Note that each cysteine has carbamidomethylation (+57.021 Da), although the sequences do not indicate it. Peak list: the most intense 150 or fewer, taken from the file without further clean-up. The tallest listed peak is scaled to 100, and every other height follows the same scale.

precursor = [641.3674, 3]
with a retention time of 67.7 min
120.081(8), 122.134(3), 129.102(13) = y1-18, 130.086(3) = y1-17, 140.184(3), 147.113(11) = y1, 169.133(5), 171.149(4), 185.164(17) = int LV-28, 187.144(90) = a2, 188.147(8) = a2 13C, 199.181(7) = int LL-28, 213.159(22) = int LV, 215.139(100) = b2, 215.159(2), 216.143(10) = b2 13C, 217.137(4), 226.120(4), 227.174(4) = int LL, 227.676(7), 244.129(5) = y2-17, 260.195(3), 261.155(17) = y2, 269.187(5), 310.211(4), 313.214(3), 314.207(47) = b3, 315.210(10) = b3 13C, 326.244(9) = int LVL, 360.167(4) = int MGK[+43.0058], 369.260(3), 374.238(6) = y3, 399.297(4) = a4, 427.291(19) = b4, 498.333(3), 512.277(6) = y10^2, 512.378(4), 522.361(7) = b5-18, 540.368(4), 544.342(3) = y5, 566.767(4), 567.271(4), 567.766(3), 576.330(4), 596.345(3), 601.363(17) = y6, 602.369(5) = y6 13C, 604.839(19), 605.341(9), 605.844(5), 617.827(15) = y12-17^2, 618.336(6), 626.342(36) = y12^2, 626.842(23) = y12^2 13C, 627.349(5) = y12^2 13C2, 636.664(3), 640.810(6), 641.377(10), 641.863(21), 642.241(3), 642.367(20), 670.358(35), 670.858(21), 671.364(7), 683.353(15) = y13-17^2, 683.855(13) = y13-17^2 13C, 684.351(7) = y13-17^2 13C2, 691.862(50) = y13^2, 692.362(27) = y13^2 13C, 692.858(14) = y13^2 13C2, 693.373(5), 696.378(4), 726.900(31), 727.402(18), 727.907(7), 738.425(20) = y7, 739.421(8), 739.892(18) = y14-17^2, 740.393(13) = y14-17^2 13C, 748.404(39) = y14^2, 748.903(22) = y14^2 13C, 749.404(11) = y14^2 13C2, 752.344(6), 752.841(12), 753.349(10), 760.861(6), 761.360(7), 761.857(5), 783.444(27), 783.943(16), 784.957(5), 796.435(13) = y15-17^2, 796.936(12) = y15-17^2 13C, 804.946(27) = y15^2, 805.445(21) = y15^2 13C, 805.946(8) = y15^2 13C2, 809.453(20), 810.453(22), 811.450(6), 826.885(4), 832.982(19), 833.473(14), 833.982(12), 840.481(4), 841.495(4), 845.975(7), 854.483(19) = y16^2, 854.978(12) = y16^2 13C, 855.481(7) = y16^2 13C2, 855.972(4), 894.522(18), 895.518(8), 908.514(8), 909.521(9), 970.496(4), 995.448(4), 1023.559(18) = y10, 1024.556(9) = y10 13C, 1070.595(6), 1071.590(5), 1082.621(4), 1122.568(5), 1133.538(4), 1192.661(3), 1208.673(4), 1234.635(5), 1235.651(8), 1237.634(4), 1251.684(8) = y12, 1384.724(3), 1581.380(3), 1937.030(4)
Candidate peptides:
1. TLVLLMGK[+43.0058]EGVHGGLINK	fair
Neutral mass: 1921.080 Da

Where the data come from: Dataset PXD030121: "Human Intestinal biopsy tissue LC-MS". The material is from Homo sapiens. Sample details: material: colon biopsy tissue; clinical group: severe ulcerative colitis; treatment: none (no infliximab history). Cleavage enzyme: trypsin. Instrument: Orbitrap Exploris 480, HCD.